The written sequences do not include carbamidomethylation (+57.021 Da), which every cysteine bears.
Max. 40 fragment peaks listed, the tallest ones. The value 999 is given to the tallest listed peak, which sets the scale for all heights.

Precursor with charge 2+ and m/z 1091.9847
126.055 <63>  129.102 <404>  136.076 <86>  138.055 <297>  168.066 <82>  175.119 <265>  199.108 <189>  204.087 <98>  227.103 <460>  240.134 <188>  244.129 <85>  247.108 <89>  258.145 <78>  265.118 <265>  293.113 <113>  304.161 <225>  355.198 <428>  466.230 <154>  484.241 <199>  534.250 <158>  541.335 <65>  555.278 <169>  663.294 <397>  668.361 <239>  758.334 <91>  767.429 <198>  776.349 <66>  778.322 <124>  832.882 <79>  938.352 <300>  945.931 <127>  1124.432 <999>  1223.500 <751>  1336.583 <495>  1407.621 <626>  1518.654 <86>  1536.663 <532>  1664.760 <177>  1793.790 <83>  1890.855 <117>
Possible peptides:
- EYPEKEALVWCDETEER 99%
Mods: only the fixed ones; Elemental formula: C94H139N23O35S; Mass error: +1.1 ppm; Explained intensity: 84%; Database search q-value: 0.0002; From protein: AMP-binding protein (TDE_0040, Q73RP5); Observed mass: 2181.955 Da; Stretches of unproven order: E1-Y2, T14-E15
Annotated peaks:
| m/z | ion |
|---|---|
| 175.119 | y1+ |
| 304.161 | y2+ |
| 534.250 | y4+ |
| 663.294 | y5+ |
| 778.322 | y6+ |
| 938.352 | y7+ |
| 1124.432 | y8+ |
| 1223.500 | y9+ |
| 1336.583 | y10+ |
| 1407.621 | y11+ |
| 1536.663 | y12+ |
| 1664.760 | y13+ |
| 832.882 | y13++ |
| 1793.790 | y14+ |
| 1890.855 | y15+ |
| 945.931 | y15++ |
| 293.113 | b2+ |
| 776.349 | b6+ |
| 1518.654 | y12-H2O+ |
| 758.334 | b6-H2O+ |
| 265.118 | a2+ |
| 199.108 | internal PE-CO |
| 227.103 | internal PE |
| 240.134 | internal EK-H2O |
| 258.145 | internal EK |
| 355.198 | internal PEK |
| 484.241 | internal PEKE |
| 555.278 | internal PEKEA |
| 668.361 | internal PEKEAL |
| 136.076 | Imm-Y |

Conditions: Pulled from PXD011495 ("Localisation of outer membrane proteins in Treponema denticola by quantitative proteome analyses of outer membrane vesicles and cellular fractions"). Organism: Treponema denticola ATCC 35405. Recorded for this sample: strain: ATCC 35405. The sample was digested using trypsin. Acquisition was done on Q Exactive.